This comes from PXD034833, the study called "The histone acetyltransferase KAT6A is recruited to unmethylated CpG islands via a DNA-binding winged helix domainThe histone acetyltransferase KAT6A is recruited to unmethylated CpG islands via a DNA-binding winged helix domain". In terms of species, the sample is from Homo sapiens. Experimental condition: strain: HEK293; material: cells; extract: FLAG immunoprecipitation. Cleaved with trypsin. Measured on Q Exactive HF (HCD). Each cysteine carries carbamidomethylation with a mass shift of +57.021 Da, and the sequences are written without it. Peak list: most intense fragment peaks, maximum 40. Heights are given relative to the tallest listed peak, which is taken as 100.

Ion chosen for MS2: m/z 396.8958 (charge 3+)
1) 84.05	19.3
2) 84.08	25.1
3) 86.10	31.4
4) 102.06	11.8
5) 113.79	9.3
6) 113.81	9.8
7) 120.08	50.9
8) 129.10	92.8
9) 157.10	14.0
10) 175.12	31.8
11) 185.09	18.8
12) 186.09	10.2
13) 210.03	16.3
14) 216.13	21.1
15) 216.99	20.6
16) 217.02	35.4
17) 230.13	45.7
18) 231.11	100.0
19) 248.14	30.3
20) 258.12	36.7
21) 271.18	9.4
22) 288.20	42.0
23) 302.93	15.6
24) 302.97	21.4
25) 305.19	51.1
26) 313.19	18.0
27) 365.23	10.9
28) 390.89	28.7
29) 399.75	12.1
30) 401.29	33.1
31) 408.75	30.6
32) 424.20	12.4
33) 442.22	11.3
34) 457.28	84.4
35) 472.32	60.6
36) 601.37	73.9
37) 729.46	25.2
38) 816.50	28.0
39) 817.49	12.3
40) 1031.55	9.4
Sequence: QFPSKEALIR
Posterior probability: 99%
Chemical formula: C54H89N15O15
Calculated monoisotopic mass: 1187.6663 Da
Error: -0.6 ppm
Bonds covered: 8 of 9
From protein: RNA-binding protein 10 (RBM10, P98175)
Location: 767-776
Neutral mass: 1187.666 Da
Order not shown by the fragments: Q1-F2
Ions assigned:
1) 84.05	19.3 (imm. E-H2O)
2) 84.08	25.1 (imm. K-NH3)
3) 86.10	31.4 (imm. L/I)
4) 102.06	11.8 (imm. E)
5) 113.79	9.3 (n/a)
6) 113.81	9.8 (n/a)
7) 120.08	50.9 (imm. F)
8) 129.10	92.8 (n/a)
9) 157.10	14.0 (internal PS-CO)
10) 175.12	31.8 (y1)
11) 185.09	18.8 (internal PS)
12) 186.09	10.2 (n/a)
13) 210.03	16.3 (n/a)
14) 216.13	21.1 (internal SK)
15) 216.99	20.6 (n/a)
16) 217.02	35.4 (n/a)
17) 230.13	45.7 (n/a)
18) 231.11	100.0 (n/a)
19) 248.14	30.3 (a2)
20) 258.12	36.7 (b2-H2O)
21) 271.18	9.4 (y2-NH3)
22) 288.20	42.0 (y2)
23) 302.93	15.6 (n/a)
24) 302.97	21.4 (n/a)
25) 305.19	51.1 (y8(3+))
26) 313.19	18.0 (internal PSK)
27) 365.23	10.9 (y6(2+))
28) 390.89	28.7 (parent-H2O(3+))
29) 399.75	12.1 (y7-H2O(2+))
30) 401.29	33.1 (y3)
31) 408.75	30.6 (y7(2+))
32) 424.20	12.4 (n/a)
33) 442.22	11.3 (n/a)
34) 457.28	84.4 (y8(2+))
35) 472.32	60.6 (y4)
36) 601.37	73.9 (y5)
37) 729.46	25.2 (y6)
38) 816.50	28.0 (y7)
39) 817.49	12.3 (n/a)
40) 1031.55	9.4 (n/a)